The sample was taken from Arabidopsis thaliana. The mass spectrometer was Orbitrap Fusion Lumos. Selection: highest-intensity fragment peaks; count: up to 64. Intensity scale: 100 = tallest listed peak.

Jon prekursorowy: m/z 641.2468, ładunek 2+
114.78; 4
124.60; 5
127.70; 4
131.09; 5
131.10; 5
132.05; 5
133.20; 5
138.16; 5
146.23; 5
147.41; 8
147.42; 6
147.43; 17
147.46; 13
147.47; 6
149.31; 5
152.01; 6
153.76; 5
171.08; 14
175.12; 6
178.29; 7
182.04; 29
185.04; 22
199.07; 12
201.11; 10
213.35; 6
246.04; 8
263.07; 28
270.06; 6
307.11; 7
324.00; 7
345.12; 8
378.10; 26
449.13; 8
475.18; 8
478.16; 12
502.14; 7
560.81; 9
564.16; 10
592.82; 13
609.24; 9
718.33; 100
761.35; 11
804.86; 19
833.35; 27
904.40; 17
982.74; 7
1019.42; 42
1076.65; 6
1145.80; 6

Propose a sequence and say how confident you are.
DM(+15.99)DADPNC(+57.02)ATR 99%

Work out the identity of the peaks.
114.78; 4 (?)
124.60; 5 (?)
127.70; 4 (?)
131.09; 5 (?)
131.10; 5 (?)
132.05; 5 (?)
133.20; 5 (?)
138.16; 5 (?)
146.23; 5 (?)
147.41; 8 (?)
147.42; 6 (?)
147.43; 17 (?)
147.46; 13 (?)
147.47; 6 (?)
149.31; 5 (?)
152.01; 6 (?)
153.76; 5 (?)
171.08; 14 (?)
175.12; 6 (y1)
178.29; 7 (?)
182.04; 29 (?)
185.04; 22 (?)
199.07; 12 (b2-CH4SO)
201.11; 10 (?)
213.35; 6 (?)
246.04; 8 (?)
263.07; 28 (b2)
270.06; 6 (?)
307.11; 7 (?)
324.00; 7 (?)
345.12; 8 (?)
378.10; 26 (b3)
449.13; 8 (b4)
475.18; 8 (?)
478.16; 12 (?)
502.14; 7 (?)
560.81; 9 (?)
564.16; 10 (b5)
592.82; 13 (?)
609.24; 9 (precursor-CH4SO^2+)
718.33; 100 (y6)
761.35; 11 (?)
804.86; 19 (?)
833.35; 27 (y7)
904.40; 17 (y8)
982.74; 7 (?)
1019.42; 42 (y9)
1076.65; 6 (?)
1145.80; 6 (?)

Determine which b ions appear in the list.
b2, b3, b4 and b5.

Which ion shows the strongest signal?
m/z 718.33 is labelled y6, which refers to the last 6 residues (PNCATR), charge 1+.